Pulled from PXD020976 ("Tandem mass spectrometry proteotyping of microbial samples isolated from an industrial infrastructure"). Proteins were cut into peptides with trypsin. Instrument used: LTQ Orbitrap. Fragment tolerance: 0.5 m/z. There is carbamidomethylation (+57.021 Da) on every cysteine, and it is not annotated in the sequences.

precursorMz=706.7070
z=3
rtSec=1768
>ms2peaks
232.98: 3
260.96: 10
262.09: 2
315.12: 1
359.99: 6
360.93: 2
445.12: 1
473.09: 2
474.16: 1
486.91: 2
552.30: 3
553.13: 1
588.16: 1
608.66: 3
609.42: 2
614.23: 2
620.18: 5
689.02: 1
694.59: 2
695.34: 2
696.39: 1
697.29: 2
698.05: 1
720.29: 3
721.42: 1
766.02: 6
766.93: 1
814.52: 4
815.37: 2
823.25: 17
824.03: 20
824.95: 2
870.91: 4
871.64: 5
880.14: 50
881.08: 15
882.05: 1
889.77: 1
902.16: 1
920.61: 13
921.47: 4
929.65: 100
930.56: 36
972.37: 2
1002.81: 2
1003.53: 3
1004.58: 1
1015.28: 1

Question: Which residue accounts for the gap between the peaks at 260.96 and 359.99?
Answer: The distance between the peaks is 99.03, which fits the residue mass of valine (V), 99.07.

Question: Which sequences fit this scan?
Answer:
#1 LFVLDTNVLMHDPTSLFR (99%)

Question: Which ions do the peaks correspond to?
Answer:
| m/z | ion |
|---|---|
| 232.98 | a2 |
| 260.96 | b2 |
| 359.99 | b3 |
| 473.09 | b4 |
| 552.30 | y9²⁺ |
| 608.66 | y10²⁺ |
| 720.29 | y6 |
| 721.42 | y6 isotope |
| 766.02 | y13²⁺ |
| 823.25 | y14²⁺ |
| 870.91 | y15-H2O²⁺ |
| 880.14 | y15²⁺ |
| 920.61 | y16-H2O²⁺ or y16-NH3²⁺ |
| 929.65 | y16²⁺ |

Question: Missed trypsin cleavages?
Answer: No site was missed.